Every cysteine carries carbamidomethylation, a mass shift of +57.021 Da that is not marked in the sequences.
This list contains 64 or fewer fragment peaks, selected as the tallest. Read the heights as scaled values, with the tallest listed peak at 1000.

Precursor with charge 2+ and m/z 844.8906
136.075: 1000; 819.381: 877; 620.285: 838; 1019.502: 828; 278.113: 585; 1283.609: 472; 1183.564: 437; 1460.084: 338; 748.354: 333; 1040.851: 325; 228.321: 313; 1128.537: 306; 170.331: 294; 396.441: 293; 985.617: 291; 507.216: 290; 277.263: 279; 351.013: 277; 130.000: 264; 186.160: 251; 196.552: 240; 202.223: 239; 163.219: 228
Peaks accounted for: y6 = 620.285 | y7 = 748.354 | y8 = 819.381 | y10 = 1019.502 | y12 = 1283.609 | b2 = 278.113 | b4 = 507.216 | Imm-Y = 136.075
First choice: YNQTYSLAQGSAEEK
Est. probability: 99%
Modifications: none
Explained intensity: 54%
Protein match: Tubulin tyrosine ligase-like family, member 12 (TTLL12, A0A671VTM9)
Protein positions: 125-139
Measured neutral mass: 1687.767 Da
Residues the ladder does not order: Y1-N2, S6-L7, G10-K15

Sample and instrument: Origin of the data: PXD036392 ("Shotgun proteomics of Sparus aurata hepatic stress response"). The sample was taken from Sparus aurata. Sample conditions: material: liver; trial: overcrowding; time: 54 days. Digest: trypsin. MS used: Q Exactive.